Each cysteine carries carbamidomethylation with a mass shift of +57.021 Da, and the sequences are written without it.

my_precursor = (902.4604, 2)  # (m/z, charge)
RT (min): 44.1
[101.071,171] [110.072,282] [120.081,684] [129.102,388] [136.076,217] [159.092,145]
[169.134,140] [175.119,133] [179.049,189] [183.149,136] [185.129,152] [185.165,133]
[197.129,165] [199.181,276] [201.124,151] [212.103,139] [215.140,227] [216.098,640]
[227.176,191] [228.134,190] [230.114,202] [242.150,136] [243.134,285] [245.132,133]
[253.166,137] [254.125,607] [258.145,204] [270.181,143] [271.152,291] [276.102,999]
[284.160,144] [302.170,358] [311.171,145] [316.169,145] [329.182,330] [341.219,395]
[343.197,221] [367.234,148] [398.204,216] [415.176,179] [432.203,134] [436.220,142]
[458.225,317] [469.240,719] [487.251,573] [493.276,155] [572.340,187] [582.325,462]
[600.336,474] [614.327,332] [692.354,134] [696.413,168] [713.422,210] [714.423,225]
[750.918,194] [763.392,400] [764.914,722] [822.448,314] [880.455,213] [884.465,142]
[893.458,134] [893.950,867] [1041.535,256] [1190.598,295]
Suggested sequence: NRLTEGQLEAFLRPC [firm]
Modifications: only the fixed ones
Monoisotopic mass: 1802.9098 Da
Precursor error: -1.9 ppm
Matched intensity: 36%
Cleavages seen: 7 of 14
Species: Macrostomum lignano
Residues whose order the peaks leave open: N1-R2, L3-E5, G6-E9, F11-L12
Labelled peaks: [(101.071, "imm(Q)"), (120.081, "imm(F)"), (179.049, "y1"), (254.125, "b2-NH3"), (271.152, "b2"), (276.102, "y2"), (415.176, "y3-NH3"), (432.203, "y3"), (614.327, "b5"), (692.354, "y5"), (763.392, "y6"), (764.914, "b13²⁺"), (893.458, "prec-H2O²⁺"), (893.950, "prec-NH3²⁺"), (1041.535, "b9"), (1190.598, "y10")]

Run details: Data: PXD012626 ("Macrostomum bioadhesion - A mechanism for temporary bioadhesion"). The sample is from Macrostomum lignano. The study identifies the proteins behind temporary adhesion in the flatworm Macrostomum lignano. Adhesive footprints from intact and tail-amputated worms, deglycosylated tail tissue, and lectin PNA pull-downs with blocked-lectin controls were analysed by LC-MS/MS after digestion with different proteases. Sample conditions: strain: DV1. Cleavage enzyme: trypsin. Peptides were fragmented with HCD and the spectra were recorded on Q Exactive.